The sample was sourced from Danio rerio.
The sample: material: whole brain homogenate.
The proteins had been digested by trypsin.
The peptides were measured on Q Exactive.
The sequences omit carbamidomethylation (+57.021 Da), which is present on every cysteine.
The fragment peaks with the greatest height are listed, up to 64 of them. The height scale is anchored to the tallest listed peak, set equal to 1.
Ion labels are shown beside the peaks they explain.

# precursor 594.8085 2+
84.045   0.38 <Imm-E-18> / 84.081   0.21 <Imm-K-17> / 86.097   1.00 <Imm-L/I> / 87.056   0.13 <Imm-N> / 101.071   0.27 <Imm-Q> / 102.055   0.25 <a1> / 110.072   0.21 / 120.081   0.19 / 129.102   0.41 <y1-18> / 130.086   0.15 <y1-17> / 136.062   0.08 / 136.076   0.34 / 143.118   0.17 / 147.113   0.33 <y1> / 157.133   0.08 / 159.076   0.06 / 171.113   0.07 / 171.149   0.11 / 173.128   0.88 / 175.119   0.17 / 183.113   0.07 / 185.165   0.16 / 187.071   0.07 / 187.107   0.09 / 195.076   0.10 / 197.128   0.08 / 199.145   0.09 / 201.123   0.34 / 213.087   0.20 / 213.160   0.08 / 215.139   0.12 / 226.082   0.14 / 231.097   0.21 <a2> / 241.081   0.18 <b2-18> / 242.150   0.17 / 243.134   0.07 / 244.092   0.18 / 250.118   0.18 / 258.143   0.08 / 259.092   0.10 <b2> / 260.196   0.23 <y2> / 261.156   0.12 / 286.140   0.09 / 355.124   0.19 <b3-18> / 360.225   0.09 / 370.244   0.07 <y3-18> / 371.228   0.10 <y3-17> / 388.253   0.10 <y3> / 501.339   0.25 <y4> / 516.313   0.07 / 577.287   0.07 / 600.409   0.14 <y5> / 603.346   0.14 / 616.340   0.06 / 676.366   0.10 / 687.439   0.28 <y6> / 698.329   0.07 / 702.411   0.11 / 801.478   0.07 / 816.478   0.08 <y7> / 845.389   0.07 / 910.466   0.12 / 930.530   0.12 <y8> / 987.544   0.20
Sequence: EENESVLQLK (99%)
Calculated mass: 1187.6034 Da
Intensity explained: 46%
Bond coverage: 8 of 9
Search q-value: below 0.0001
Precursor neutral mass: 1187.602 Da
Order taken from the database: none